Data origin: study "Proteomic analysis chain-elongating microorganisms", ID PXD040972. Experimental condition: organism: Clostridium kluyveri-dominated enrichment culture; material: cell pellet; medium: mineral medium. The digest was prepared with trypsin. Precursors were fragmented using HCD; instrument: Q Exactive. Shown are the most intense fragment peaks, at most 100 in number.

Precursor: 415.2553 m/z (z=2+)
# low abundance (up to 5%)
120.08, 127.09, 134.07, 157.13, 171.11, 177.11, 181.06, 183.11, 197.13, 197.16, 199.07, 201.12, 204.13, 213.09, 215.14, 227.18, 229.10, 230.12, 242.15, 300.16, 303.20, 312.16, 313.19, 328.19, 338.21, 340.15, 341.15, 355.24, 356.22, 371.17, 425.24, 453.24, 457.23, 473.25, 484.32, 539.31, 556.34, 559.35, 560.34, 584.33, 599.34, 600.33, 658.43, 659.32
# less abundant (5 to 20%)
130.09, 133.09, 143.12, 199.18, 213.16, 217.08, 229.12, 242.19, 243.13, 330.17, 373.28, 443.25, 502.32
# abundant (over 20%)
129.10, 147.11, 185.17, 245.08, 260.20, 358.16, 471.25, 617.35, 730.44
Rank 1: VIDELIK
Estimated probability: 0.99
Mods: none; Error: +0.5 ppm; Share of listed intensity explained: 88%; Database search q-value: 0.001; Order taken from the database: none
What each peak is: y1-18 (129.10); y1-17 (130.09); y1 (147.11); a2 (185.17); int(LI-28) (199.18); int(ID-28) (201.12); b2 (213.16); int(EL-28) (215.14); int(DE-28) (217.08); int(LI) (227.18); int(ID) (229.12); y2-18 (242.19); int(EL) (243.13); int(DE) (245.08); y2 (260.20); b3 (328.19); int(ELI-18) (338.21); int(IDE-18) (340.15); int(ELI) (356.22); int(IDE) (358.16); y3 (373.28); b4 (457.23); int(IDEL) (471.25); y4-18 (484.32); y4 (502.32); y5-18 (599.34); y5-17 (600.33); y5 (617.35); y6 (730.44)